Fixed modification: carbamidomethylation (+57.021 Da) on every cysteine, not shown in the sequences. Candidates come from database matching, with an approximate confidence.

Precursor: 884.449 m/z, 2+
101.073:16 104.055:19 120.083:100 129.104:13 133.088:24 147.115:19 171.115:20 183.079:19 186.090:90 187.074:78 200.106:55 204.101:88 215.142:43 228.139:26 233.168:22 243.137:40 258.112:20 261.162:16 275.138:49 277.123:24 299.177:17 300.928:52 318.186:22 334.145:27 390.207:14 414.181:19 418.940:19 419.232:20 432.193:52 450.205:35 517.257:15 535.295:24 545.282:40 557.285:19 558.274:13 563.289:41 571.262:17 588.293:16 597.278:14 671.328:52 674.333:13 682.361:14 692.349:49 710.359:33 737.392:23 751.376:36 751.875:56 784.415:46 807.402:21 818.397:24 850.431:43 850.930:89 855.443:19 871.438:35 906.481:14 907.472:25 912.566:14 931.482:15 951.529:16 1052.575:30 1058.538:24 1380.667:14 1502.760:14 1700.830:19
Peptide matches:
* TGGSFIFPVASMANIAQG	90%
Backbone bonds with an ion: 7 of 17; Residues whose order the peaks leave open: T1-F5, P8-V9, A10-N14, Q17-G18
Ions assigned: {"y2": 204.101, "y3": 275.138, "y11": 1058.538, "b5": 450.205, "b6": 563.289, "b7": 710.359, "b9": 906.481, "b14": 1380.667, "y2-H2O": 186.090, "y2-NH3": 187.074, "y3-NH3": 258.112, "b5-H2O": 432.193, "b6-H2O": 545.282, "b7-H2O": 692.349, "a6": 535.295, "a7": 682.361, "int ANI": 299.177, "int PVASMA": 557.285, "immonium Q": 101.073, "immonium M": 104.055, "immonium F": 120.083}

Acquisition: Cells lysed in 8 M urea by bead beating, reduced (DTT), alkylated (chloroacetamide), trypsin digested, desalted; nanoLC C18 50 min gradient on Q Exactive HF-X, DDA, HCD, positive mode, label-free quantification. Protease for the digest: trypsin. Fragmentation was carried out by HCD, with Q Exactive HF-X as the instrument.